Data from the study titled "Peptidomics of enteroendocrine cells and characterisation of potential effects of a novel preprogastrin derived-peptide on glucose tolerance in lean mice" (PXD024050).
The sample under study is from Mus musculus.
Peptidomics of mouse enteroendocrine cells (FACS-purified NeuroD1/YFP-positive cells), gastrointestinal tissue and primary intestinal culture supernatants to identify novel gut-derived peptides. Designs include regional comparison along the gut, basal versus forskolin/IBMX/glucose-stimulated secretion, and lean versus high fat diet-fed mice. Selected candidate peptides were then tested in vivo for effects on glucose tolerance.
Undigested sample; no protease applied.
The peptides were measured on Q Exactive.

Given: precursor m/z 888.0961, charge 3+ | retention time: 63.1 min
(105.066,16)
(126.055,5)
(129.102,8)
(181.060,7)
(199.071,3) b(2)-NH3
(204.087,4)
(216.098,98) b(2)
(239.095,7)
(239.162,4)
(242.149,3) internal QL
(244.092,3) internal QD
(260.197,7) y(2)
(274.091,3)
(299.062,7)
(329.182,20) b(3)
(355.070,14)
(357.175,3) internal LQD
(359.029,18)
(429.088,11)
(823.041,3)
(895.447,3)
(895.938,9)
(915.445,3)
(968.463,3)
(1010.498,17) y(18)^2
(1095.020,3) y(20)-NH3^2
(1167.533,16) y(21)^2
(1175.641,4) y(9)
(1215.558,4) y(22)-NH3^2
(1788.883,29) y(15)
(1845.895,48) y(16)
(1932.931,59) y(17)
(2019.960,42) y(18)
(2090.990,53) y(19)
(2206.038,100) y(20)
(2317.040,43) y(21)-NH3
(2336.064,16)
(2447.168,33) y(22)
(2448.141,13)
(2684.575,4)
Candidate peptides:
1. SQLQDASSGPGTNEDLEQRQFNKL, 90%
Mods: none; Calculated monoisotopic mass: 2661.2631 Da; Protein's organism: Mus musculus; Observed mass: 2661.266 Da